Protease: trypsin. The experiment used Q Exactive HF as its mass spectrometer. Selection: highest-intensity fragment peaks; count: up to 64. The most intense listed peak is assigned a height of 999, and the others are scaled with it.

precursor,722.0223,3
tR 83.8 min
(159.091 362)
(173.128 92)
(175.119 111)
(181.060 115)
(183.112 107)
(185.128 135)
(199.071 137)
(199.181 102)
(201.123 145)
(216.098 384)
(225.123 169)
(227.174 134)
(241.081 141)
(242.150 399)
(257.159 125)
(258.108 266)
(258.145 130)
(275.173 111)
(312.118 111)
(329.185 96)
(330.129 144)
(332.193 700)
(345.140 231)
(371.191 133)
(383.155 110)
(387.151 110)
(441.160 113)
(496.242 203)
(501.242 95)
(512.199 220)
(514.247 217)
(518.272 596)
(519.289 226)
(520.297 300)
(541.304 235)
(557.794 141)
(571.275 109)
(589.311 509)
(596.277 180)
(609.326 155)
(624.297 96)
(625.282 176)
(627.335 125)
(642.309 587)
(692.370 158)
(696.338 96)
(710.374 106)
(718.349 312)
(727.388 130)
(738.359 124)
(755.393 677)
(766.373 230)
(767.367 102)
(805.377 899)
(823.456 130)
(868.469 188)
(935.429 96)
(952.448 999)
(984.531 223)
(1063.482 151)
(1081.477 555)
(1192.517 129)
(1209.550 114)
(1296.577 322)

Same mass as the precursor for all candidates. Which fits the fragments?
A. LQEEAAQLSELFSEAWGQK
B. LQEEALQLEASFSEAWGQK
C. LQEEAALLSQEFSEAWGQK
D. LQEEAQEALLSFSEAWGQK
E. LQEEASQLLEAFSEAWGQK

C, i.e. LQEEAALLSQEFSEAWGQK.

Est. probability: 99%
Peak annotations:
y2	275.17
y3	332.19
y4	518.27
y5	589.31
y6	718.35
y7	805.38
y8	952.45
y9	1081.48
y10	1209.55
y11	1296.58
b2	242.15
b3	371.19
b5	571.28
b6	642.31
b7	755.39
b8	868.47
y2-H2O	257.16
y2-NH3	258.15
y4-NH3	501.24
y8-NH3	935.43
y9-H2O	1063.48
y10-NH3	1192.52
y10-H2O²⁺	596.28
y12-H2O²⁺	696.34
b2-NH3	225.12
b6-H2O	624.30
b6-NH3	625.28
b7-NH3	738.36
int LS-CO	173.13
int LS-H2O	183.11
int AL	185.13
int LL-CO	199.18
int LS	201.12
int SQ	216.10
int LL	227.17
int QE	258.11
int EEA-H2O	312.12
int EEA	330.13
int SQE	345.14
int QEE	387.15
Imm-W	159.09